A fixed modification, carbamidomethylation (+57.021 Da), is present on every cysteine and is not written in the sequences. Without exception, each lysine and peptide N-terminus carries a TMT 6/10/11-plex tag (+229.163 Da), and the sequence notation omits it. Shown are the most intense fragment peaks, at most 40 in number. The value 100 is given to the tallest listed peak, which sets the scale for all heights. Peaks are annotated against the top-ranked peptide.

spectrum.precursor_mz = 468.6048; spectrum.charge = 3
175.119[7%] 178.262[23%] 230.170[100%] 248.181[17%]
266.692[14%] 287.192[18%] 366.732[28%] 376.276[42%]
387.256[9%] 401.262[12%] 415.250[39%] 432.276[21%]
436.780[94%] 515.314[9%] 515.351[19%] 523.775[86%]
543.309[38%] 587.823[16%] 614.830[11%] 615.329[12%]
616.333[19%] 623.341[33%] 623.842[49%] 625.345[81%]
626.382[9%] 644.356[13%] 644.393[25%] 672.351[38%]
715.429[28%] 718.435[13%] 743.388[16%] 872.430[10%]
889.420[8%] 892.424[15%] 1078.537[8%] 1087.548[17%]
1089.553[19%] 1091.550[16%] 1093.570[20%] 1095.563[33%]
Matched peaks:
230.170  intact tag
266.692  y2^2
287.192  b1
366.732  y4^2
376.276  y1
387.256  a2
415.250  b2
515.314  a3
515.351  y2-NH3
543.309  b3
644.356  a4
644.393  y3-NH3
672.351  b4
715.429  y4-NH3
743.388  b5
872.430  b6
Likeliest peptide: GQQEAERK
Estimated confidence: 0.99
Chemical formula: C53[13C]8H104N16[15N]2O19
Precursor error: -0.6 ppm
Backbone bonds with an ion: 7 of 7
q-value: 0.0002
Neutral mass: 1402.793 Da

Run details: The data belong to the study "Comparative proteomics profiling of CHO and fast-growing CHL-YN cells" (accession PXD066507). Sample: Cricetulus griseus. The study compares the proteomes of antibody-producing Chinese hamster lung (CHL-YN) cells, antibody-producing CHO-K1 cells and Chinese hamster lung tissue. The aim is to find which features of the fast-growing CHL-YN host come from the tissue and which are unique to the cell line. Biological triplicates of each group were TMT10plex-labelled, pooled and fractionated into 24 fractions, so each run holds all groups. Cleavage enzyme: trypsin. The instrument was Orbitrap Fusion Lumos, and the fragmentation method was HCD.